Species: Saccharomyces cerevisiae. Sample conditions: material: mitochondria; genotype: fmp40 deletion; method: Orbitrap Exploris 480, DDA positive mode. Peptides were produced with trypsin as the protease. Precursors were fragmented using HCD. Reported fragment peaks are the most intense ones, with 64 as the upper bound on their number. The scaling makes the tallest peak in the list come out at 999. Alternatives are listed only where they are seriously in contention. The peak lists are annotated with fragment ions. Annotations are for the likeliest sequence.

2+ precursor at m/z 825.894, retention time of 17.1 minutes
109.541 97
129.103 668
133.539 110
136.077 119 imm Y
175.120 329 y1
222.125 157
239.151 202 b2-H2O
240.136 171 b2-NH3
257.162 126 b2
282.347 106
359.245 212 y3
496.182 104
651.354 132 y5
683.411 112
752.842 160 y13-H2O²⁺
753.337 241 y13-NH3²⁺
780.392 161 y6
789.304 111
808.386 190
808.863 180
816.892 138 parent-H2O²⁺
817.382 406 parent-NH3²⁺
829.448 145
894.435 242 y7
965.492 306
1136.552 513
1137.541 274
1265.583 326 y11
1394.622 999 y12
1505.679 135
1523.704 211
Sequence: KQEEGNANEYEALR
Confidence: 0.99
Modifications: none
Elemental formula: C68H107N21O27
Calculated monoisotopic mass: 1649.7645 Da
Cleavages seen: 7 of 13
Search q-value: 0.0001
Protein match: Methyltransferase OMS1, mitochondrial (OMS1, Q06668)
Position in protein: 140-153
Protein's organism: Saccharomyces cerevisiae
Measured neutral mass: 1649.773 Da
Order not fixed by the main ion series: K1-Q2, E4-A7, Y10-E11, A12-L13